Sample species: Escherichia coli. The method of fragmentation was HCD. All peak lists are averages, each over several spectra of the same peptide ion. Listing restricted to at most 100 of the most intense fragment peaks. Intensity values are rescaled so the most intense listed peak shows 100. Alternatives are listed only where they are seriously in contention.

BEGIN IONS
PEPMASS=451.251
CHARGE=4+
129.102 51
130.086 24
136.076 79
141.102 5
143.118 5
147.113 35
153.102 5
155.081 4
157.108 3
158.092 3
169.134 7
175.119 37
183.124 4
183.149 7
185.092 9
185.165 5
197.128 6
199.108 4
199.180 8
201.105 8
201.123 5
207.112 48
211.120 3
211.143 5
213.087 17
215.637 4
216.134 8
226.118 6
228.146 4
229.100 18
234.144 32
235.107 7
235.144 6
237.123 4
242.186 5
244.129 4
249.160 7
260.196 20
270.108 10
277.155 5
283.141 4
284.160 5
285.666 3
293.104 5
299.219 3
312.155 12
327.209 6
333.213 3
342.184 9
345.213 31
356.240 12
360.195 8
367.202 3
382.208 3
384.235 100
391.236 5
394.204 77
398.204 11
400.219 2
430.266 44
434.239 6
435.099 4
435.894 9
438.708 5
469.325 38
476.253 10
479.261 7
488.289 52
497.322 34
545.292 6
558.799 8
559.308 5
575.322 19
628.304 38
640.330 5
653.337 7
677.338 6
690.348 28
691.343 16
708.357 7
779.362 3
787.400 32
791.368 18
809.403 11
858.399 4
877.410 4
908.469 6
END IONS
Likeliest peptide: RAVGLPGDKVTYDPVSK, secure, 99%
Theoretical neutral mass: 1800.9734 Da
Bond coverage: 11 of 16
Taxon: Escherichia coli
Assignments:
129.102 → y1-H2O
130.086 → y1-NH3
136.076 → Imm-Y
147.113 → y1
155.081 → int(PG)
169.134 → int(PV-CO)
183.149 → int(LP-CO)
185.092 → int(DP-CO)
197.128 → int(PV)
201.123 → int(VT)
211.120 → b2-NH3
211.143 → int(LP)
213.087 → int(DP)
215.637 → y4++
216.134 → y2-H2O
228.146 → b2
234.144 → y2
235.144 → y2 iso1
244.129 → int(DK)
249.160 → b5++
270.108 → int(PGD)
284.160 → int(PVS)
299.219 → a3
312.155 → int(DPV)
333.213 → y3
356.240 → a4
384.235 → b4
398.204 → int(PGDK)
400.219 → int(GDKV)
430.266 → y4
435.894 → y12+++
469.325 → a5
488.289 → b10-H2O++
497.322 → b5
545.292 → y5
653.337 → y12++
690.348 → y6-H2O
691.343 → y6-H2O iso1
708.357 → y6
809.403 → y7
908.469 → y8